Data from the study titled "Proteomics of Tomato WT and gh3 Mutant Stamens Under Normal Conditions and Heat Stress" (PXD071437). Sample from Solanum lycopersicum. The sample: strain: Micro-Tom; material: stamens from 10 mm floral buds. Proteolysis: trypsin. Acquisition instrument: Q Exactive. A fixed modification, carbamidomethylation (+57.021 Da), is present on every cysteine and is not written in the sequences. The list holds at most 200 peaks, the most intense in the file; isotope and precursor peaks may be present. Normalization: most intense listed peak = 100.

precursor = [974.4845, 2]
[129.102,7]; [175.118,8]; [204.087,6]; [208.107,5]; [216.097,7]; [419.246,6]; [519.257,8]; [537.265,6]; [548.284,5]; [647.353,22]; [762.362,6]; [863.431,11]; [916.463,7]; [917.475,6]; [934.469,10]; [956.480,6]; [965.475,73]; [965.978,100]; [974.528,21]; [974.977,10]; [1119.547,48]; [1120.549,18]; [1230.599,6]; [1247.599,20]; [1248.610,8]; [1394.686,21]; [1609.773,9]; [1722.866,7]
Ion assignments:
y(1) +R: 175.118
y(3) +IM: 419.246
y(4) +E: 548.284
y(5) +V: 647.353
y(7) +TD: 863.431
y(8) +A: 934.469
y(10) +GQ: 1119.547
y(11) +Q: 1247.599
y(12) +F: 1394.686
y(14) +SQ: 1609.773
y(15) +I: 1722.866
y(8)-18: 916.463
y(11)-17: 1230.599
b(2)-18: 208.107
b(5)-17: 537.265
parent-18^2: 965.475
parent-17^2: 965.978
int SQ: 216.097
y(8)-18 isotope: 917.475
y(10) isotope: 1120.549
y(11) isotope: 1248.610
Match: QPISQFQGQATDVEIMR
Probability: 0.99
PTMs: none
Elemental formula: C83H134N24O28S
Theoretical neutral mass: 1946.9520 Da
Precursor mass error: +1.3 ppm
Matched intensity: 86%
Bonds covered: 11 of 16
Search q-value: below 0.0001
From protein: ATP-dependent Clp protease proteolytic subunit (LOC101247052, A0A3Q7HUG2)
Protein positions: 215-231
Residues the ladder does not order: Q1-P2, S4-Q5, G8-Q9, T11-D12, I15-M16